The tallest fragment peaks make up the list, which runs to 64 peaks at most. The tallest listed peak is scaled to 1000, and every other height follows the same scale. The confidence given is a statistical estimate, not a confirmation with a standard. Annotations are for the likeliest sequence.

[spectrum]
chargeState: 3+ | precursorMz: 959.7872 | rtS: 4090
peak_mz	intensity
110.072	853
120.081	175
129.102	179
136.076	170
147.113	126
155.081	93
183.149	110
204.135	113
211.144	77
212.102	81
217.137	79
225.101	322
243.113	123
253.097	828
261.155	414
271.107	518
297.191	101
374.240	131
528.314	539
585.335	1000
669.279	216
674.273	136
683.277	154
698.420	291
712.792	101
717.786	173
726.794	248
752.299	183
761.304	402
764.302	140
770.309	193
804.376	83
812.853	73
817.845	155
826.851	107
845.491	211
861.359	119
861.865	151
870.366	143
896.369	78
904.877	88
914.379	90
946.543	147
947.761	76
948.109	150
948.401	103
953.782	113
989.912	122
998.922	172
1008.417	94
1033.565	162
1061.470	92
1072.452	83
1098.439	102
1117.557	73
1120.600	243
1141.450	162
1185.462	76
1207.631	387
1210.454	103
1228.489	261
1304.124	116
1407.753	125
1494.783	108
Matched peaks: no ion series assigned
Candidates, best first: unassigned

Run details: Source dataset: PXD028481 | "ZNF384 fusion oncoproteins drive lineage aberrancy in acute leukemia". Derived from Homo sapiens. Cleavage enzyme: trypsin. Fragment spectra were generated by HCD and measured on Q Exactive.